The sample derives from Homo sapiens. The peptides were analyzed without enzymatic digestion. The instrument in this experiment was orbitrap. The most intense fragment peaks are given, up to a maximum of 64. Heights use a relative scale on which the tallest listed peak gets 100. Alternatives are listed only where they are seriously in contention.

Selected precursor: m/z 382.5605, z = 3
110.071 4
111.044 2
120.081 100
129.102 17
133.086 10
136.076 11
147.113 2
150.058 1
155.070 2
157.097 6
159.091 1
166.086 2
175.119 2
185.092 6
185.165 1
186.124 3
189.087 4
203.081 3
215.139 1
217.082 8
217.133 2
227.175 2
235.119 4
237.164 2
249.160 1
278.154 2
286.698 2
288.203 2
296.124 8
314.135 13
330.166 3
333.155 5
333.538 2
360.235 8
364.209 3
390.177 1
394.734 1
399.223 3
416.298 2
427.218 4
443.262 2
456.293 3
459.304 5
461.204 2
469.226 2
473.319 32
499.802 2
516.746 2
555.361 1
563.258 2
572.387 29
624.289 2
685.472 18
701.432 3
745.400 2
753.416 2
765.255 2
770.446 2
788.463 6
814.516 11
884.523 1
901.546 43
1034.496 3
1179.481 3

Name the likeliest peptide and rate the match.
FPSEIVGKRI (prob. 0.99)

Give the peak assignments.
120.081 = imm. F, 901.546 = y8, 473.319 = y4, 572.387 = y5, 685.472 = y6, 129.102 = internal VG-CO, 314.135 = internal PSE, 814.516 = y7, 217.082 = internal SE, 296.124 = internal PSE-H2O, 157.097 = internal VG, 185.092 = internal PS, 189.087 = internal SE-CO, 427.218 = internal PSEI, 456.293 = y4-NH3, 330.166 = internal SEI, 186.124 = internal GK, 399.223 = internal EIVG, 286.698 = y5 2+, 499.802 = y9 2+, 333.538 = y9 3+, 217.133 = a2, 461.204 = b4, 288.203 = y2, 416.298 = y3, 237.164 = y4 2+, 555.361 = y5-NH3, 884.523 = y8-NH3